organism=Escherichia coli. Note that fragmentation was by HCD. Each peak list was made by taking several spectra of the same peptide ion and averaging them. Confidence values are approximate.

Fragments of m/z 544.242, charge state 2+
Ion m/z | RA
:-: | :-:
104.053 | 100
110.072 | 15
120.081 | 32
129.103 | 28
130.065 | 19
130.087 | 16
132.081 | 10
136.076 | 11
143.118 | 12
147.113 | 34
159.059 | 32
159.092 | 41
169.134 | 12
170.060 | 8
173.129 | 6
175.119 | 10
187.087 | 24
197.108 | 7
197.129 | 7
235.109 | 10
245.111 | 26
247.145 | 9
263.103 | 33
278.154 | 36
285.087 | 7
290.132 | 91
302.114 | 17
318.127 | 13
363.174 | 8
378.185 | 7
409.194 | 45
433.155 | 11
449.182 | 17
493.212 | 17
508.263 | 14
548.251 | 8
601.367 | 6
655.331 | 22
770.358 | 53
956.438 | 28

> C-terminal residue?
Lysine, i.e. K.

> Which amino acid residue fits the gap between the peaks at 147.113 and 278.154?
Spacing 131.041 -> methionine (M), residue mass 131.040.

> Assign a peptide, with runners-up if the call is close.
MWDFVMMK
Confidence: 0.99
Close rivals: n/a

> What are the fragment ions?
104.053 = immonium M; 120.081 = immonium F; 129.103 = y1-H2O; 130.087 = y1-NH3; 147.113 = y1; 159.092 = immonium W; 235.109 = int DF-CO; 247.145 = int FV; 263.103 = int DF; 278.154 = y2; 290.132 = a2; 302.114 = int WD; 318.127 = b2; 378.185 = int FVM; 409.194 = y3; 433.155 = b3; 449.182 = int WDF; 493.212 = int DFVM; 508.263 = y4; 548.251 = int WDFV; 655.331 = y5; 770.358 = y6; 956.438 = y7

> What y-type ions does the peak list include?
y1, y2, y3, y4, y5, y6 and y7.